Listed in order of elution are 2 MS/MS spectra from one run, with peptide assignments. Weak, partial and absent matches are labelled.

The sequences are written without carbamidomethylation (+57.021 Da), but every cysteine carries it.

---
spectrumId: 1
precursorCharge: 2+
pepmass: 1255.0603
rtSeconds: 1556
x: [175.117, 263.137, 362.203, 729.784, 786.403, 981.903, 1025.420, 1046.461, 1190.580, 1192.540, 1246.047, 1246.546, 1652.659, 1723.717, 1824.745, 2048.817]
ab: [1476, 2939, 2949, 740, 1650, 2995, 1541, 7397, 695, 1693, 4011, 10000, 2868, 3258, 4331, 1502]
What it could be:
- YVVVSHTAGSSCNTPASCQQQ(deam)AR - outside chance, 30%
- YVVVSHTAGSSCNTPASCQQ(deam)QAR - outside chance, 30%
- YVVVSHTAGSSCNTPASCQ(deam)QQAR - outside chance, 30%
- something else - outside chance, 10%
Localization is not certain.
Labelled peaks (top candidate): 175.117 (y1), 263.137 (b2), 362.203 (b3), 786.403 (b7), 1046.461 (y9), 1246.047 (prec-H2O^2+), 1246.546 (prec-NH3^2+), 1652.659 (y15), 1723.717 (y16), 1824.745 (y17), 2048.817 (y19)

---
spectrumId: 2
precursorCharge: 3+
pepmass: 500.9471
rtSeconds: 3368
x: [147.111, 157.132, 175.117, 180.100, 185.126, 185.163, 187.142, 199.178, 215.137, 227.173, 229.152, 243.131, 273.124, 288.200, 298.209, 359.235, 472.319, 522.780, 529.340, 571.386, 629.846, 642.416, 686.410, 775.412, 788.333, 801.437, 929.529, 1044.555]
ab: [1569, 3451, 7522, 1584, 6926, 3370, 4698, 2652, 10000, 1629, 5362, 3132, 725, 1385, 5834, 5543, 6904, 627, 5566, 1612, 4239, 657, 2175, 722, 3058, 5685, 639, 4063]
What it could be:
- LETLDKN(deam)N(deam)VLAIR - secure, 99%
PTMs: deamidation on N7 and deamidation on N8
Labelled peaks: 157.132 (int LA-CO), 175.117 (y1), 185.126 (int LA), 215.137 (a2), 243.131 (b2), 288.200 (y2), 298.209 (int LAI), 359.235 (y3), 472.319 (y4), 522.780 (y9^2+), 571.386 (y5), 629.846 (y11^2+), 686.410 (y6), 801.437 (y7), 929.529 (y8), 1044.555 (y9)

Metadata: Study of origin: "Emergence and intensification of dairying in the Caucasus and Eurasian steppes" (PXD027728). This sample is of Homo sapiens origin. Experimental condition: material: dental calculus. Proteins were cut into peptides with trypsin. Spectrometer: Q Exactive.